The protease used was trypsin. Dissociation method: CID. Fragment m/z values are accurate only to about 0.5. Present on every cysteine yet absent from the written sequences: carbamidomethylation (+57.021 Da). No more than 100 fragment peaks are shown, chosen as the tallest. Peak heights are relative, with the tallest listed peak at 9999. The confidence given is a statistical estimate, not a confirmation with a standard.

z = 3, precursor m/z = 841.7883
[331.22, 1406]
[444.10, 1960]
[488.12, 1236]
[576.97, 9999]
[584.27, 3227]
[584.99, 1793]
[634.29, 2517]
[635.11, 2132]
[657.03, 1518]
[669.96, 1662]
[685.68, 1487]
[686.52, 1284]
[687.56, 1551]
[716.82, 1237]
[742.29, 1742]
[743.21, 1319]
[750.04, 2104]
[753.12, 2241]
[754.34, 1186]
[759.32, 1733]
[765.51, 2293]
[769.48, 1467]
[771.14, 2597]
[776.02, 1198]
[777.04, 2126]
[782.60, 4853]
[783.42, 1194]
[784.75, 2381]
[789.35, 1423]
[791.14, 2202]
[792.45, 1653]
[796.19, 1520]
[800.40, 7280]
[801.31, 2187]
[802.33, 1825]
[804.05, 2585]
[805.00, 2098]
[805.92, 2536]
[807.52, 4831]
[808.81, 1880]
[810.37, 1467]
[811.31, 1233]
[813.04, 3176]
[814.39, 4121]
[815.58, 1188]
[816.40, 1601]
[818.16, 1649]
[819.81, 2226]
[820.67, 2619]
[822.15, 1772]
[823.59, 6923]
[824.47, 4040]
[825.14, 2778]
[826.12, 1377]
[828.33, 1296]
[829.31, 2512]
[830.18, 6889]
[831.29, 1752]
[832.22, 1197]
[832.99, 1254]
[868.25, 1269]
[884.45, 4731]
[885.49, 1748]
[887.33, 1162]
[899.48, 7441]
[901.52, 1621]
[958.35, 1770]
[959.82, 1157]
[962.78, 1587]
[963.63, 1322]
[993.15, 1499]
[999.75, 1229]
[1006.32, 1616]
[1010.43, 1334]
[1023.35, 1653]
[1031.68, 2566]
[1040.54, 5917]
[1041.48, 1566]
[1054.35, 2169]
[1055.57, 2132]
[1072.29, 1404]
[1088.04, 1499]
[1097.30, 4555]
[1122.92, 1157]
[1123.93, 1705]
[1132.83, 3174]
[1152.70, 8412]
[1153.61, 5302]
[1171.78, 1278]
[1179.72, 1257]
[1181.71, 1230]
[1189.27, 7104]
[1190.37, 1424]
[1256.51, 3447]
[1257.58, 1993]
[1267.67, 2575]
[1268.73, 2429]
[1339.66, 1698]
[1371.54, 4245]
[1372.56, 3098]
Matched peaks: y3 +ALK (331.22), y4 +I (444.10), y7 +DQL (800.40), y8 +V (899.48), y11 +PGV (1152.70), y11^2 (576.97), y12 +D (1267.67), y12^2 (634.29), y13^2 +A (669.96), y15^2 +TL (777.04), y16^2 +S (820.67), b7 (771.14), b8 +I (884.45), b12 (1256.51), b13 +D (1371.54), b16^2 +PGV (813.04), b20^2 (1040.54), b21^2 +I (1097.30), b22^2 +A (1132.83), b23^2 +L (1189.27), y7 iso1 (801.31), b8 iso1 (885.49), y11 iso1 (1153.61), b12 iso1 (1257.58), y12 iso1 (1268.73), b13 iso1 (1372.56)
Ranked matches:
* QLDELGDISTLADPGVVDQLIALK: confident
Chemical formula: C111H187N27O39
Error: -1.9 ppm
Matched intensity: 42%
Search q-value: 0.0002
Measured neutral mass: 2522.343 Da